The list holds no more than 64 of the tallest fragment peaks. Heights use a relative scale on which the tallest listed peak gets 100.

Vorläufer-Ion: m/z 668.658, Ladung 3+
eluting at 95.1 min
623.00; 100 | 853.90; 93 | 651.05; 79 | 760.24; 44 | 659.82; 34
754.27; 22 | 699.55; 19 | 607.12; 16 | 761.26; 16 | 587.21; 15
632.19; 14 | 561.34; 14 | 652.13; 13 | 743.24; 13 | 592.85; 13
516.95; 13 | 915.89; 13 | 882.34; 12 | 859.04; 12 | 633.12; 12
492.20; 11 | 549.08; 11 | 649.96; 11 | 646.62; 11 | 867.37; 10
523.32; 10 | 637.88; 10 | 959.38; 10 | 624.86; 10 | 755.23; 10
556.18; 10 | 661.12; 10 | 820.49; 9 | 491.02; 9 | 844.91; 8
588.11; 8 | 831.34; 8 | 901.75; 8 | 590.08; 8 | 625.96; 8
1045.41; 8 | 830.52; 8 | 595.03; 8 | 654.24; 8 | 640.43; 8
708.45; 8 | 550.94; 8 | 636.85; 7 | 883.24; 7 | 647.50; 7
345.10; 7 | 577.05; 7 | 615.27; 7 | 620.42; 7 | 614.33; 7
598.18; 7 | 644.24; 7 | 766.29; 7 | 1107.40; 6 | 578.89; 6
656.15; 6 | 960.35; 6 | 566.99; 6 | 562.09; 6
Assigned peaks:
m/z 345.10: y3
m/z 492.20: y4
m/z 607.12: y5
m/z 754.27: y6
m/z 882.34: y7
m/z 1045.41: y8
m/z 523.32: y8²⁺
m/z 587.21: y9²⁺
m/z 623.00: y10²⁺
m/z 590.08: b5
m/z 661.12: b6
m/z 760.24: b7
m/z 831.34: b8
m/z 959.38: b9
m/z 830.52: b14²⁺
m/z 859.04: b15²⁺
m/z 644.24: b6-NH3
m/z 743.24: b7-NH3
m/z 755.23: y6 isotope
m/z 761.26: b7 isotope
m/z 883.24: y7 isotope
m/z 960.35: b9 isotope
Matches:
* AQNFEAVAQYQFDFGLR - very strong
PTMs: none | Cleavages seen: 11 of 16 | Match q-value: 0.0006 | From protein: Outer membrane porin C (ompC, Q8XE41) | Residues: 273-289 | Taxon: Escherichia coli | Order not shown by the fragments: A1-E5, L16-R17

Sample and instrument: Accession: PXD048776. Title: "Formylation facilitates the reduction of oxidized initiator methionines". The analysed material came from Escherichia coli. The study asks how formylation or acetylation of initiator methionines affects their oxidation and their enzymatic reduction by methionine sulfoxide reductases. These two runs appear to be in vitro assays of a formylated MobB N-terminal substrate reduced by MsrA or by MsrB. Recorded for this sample: method: C18 nanoLC, Orbitrap Fusion Lumos, positive mode, DDA CID. Protease used: trypsin. MS2 fragmentation method: CID. The fragment scans are low resolution (about ±0.5 m/z).